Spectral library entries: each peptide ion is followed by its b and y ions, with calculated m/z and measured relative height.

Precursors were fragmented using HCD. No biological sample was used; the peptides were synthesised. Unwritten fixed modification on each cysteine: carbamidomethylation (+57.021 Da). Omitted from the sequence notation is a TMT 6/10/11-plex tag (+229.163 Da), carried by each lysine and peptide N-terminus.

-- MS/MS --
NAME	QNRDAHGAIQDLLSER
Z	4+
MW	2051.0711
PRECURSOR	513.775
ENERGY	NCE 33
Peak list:
[175.119, 35] "y1", [304.162, 4] "y2", [314.690, 9] "b3++", [317.837, 43] "b6+++", [336.844, 36] "b7+++"
[358.229, 4] "b1", [360.523, 14] "b8+++", [372.204, 12] "b4++", [391.194, 38] "y3", [398.218, 3] "b9+++"
[407.722, 17] "b5++", [440.904, 3] "b10+++", [472.272, 3] "b2", [476.252, 16] "b6++", [479.246, 4] "b11+++"
[504.278, 56] "y4", [504.762, 72] "b7++", [540.281, 100] "b8++", [596.823, 25] "b9++", [617.362, 27] "y5"
[628.373, 7] "b3", [660.852, 9] "b10++", [718.366, 45] "b11++", [732.389, 31] "y6", [743.400, 5] "b4"
[860.447, 15] "y7"

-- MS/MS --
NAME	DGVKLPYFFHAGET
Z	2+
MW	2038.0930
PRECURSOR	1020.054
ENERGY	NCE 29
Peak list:
[345.197, 18] "b1", [402.219, 2] "b2", [501.287, 7] "b3", [514.226, 29] "y5", [616.376, 15] "b7++"
[661.294, 7] "y6", [689.910, 43] "b8++", [763.445, 71] "b9++", [769.914, 1] "y11++", [808.362, 5] "y7"
[831.974, 100] "b10++", [847.959, 13] "y13++", [858.545, 17] "b4", [867.493, 55] "b11++", [896.003, 32] "b12++"
[960.525, 65] "b13++", [971.629, 30] "b5", [1068.479, 11] "y9", [1231.745, 7] "b7", [1378.813, 11] "b8"
[1525.882, 13] "b9", [1538.820, 2] "y11", [1694.910, 3] "y13"

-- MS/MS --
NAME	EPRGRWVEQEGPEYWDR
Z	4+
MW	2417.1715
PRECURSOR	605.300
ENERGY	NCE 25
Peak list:
[175.119, 12] "y1", [290.146, 1] "y2", [359.213, 73] "b1", [413.898, 4] "b8+++", [433.196, 5] "y6++"
[456.584, 2] "b9+++", [461.706, 1] "y7++", [476.225, 3] "y3", [499.598, 7] "b10+++", [518.606, 7] "b11+++"
[550.956, 2] "b12+++", [593.971, 9] "b13+++", [620.343, 1] "b8++", [639.289, 5] "y4", [648.325, 3] "b14+++"
[687.329, 100] "y16+++", [748.694, 8] "b16+++", [748.894, 1] "b10++", [768.331, 1] "y5", [777.405, 2] "b11++"
[865.384, 2] "y6", [922.405, 2] "y7"

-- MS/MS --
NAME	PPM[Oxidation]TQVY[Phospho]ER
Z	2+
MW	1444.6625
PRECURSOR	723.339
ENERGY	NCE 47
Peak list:
[175.119, 100] "y1", [304.162, 15] "y2", [327.223, 9] "b1", [547.191, 11] "y3", [571.311, 5] "b3"
[646.260, 12] "y4", [672.359, 3] "b4", [774.318, 6] "y5", [800.417, 5] "b5", [875.366, 15] "y6"

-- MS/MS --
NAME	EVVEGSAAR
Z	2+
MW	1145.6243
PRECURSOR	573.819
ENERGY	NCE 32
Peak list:
[175.119, 100] "y1", [246.156, 5] "y2", [317.193, 3] "y3", [359.213, 67] "b1", [404.225, 5] "y4"
[458.281, 53] "b2", [461.247, 89] "y5", [557.350, 56] "b3", [590.289, 32] "y6", [686.392, 89] "b4"
[689.358, 55] "y7", [743.414, 33] "b5", [788.426, 89] "y8", [830.446, 63] "b6", [901.483, 70] "b7"
[972.520, 69] "b8"

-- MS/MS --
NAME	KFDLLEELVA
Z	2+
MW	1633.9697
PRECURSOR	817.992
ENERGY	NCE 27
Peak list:
[189.123, 2] "y2", [538.349, 3] "b5++", [602.871, 7] "b6++", [667.392, 45] "b7++", [723.934, 100] "b8++"
[773.468, 71] "b9++", [849.523, 2] "b3", [1204.734, 1] "b6", [1333.777, 1] "b7"

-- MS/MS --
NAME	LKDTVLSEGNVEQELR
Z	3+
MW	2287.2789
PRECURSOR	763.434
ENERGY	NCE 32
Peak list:
[175.119, 15] "y1", [288.203, 27] "y2", [343.254, 5] "b1", [350.760, 5] "b2++", [408.273, 100] "b3++"
[417.246, 2] "y3", [458.797, 32] "b4++", [508.331, 60] "b5++", [545.304, 15] "y4", [564.873, 55] "b6++"
[608.389, 20] "b7++", [672.911, 32] "b8++", [674.347, 15] "y5", [701.421, 13] "b9++", [758.443, 52] "b10++"
[773.415, 7] "y6", [807.977, 15] "b11++", [815.539, 3] "b3", [872.498, 20] "b12++", [887.458, 5] "y7"
[936.528, 10] "b13++", [944.480, 28] "y8", [973.523, 7] "y15++", [1001.049, 20] "b14++", [1015.655, 5] "b5"
[1057.591, 10] "b15++", [1073.522, 13] "y9", [1128.739, 5] "b6", [1160.554, 35] "y10", [1273.638, 23] "y11"
[1372.707, 5] "y12", [1473.754, 22] "y13"

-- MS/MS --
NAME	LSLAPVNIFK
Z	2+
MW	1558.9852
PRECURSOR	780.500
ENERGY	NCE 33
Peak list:
[343.254, 53] "b1", [376.276, 40] "y1", [430.286, 31] "b2", [473.800, 4] "y6++", [509.318, 2] "y7++"
[523.344, 30] "y2", [543.370, 53] "b3", [614.407, 100] "b4", [636.428, 9] "y3", [711.460, 3] "b5"
[750.471, 14] "y4", [810.529, 10] "b6", [849.540, 5] "y5", [924.572, 12] "b7", [946.592, 77] "y6"
[1017.629, 23] "y7", [1037.656, 8] "b8", [1130.714, 7] "y8", [1184.724, 4] "b9", [1217.745, 22] "y9"

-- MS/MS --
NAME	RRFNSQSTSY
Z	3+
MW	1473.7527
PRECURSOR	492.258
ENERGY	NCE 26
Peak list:
[182.081, 100] "y1", [269.113, 51] "y2", [445.762, 4] "b5++", [509.791, 8] "b6++", [553.307, 15] "b7++"
[603.831, 51] "b8++", [647.347, 94] "b9++"

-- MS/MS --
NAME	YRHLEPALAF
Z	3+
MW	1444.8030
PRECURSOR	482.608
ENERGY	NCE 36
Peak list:
[166.086, 52] "y1", [237.123, 8] "y2", [275.171, 1] "b2++", [343.700, 2] "b3++", [393.234, 1] "b1"
[400.242, 7] "b4++", [464.764, 37] "b5++", [513.290, 51] "b6++", [548.809, 100] "b7++", [605.351, 29] "b8++"
[640.869, 5] "b9++", [799.478, 2] "b4", [928.520, 12] "b5", [1025.573, 2] "b6", [1096.610, 11] "b7"